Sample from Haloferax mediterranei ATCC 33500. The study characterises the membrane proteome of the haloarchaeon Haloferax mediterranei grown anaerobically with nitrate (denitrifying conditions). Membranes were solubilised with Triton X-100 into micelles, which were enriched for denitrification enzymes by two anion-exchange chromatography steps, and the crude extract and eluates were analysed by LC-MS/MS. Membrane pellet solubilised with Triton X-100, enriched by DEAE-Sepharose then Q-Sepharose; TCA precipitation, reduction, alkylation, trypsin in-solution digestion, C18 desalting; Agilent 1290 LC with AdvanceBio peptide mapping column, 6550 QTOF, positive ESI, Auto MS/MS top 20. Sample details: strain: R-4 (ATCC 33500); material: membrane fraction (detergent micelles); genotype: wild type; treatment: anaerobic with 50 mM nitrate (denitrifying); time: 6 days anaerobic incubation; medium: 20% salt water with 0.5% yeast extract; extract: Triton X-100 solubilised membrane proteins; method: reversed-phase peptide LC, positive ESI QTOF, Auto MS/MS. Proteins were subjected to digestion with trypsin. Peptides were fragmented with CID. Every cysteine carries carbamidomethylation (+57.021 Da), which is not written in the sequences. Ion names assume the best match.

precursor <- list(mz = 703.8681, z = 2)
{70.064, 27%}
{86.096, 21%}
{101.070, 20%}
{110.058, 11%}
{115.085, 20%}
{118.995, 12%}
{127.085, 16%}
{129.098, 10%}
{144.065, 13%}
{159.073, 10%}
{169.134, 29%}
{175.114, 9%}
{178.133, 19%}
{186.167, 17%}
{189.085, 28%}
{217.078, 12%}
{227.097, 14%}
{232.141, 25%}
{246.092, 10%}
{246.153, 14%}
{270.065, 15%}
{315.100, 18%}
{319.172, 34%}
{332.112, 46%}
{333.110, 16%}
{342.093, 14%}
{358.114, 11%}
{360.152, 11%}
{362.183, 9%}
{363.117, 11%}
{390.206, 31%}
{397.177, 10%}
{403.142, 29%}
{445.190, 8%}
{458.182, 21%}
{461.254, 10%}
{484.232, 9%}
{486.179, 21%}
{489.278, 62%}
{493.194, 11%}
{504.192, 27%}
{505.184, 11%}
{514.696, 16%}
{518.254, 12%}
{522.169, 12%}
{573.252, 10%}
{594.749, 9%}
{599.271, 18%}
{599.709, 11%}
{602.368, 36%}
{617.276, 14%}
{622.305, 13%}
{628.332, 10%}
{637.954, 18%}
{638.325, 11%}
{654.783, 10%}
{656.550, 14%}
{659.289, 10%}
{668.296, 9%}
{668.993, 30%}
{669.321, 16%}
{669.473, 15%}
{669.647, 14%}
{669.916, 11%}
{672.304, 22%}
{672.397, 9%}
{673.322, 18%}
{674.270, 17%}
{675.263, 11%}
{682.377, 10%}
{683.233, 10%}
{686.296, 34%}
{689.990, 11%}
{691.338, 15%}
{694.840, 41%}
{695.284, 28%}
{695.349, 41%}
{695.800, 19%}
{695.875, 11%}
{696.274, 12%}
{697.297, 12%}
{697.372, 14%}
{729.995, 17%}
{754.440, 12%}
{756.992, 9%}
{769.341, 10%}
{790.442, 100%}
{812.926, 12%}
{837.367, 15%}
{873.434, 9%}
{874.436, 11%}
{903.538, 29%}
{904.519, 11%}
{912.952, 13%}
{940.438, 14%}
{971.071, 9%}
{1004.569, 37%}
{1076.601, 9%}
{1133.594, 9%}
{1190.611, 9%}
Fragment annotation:
  86.096 imm(L/I)
  189.085 a2
  217.078 b2
  232.141 y2
  319.172 y3
  332.112 b3
  390.206 y4
  403.142 b4
  486.179 b5-H2O
  489.278 y5
  504.192 b5
  599.271 b6-H2O
  602.368 y6
  617.276 b6
  686.296 b7-H2O
  695.349 prec-NH3++
  790.442 y8
  903.538 y9
  1004.569 y10
Candidate: DTDATLSTLVASGR (highly likely)
Chemical formula: C57H99N17O24
Error: +11.9 ppm
Bond coverage: 10 of 13
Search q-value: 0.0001
Residues whose order the peaks leave open: D1-T2, S7-T8, G13-R14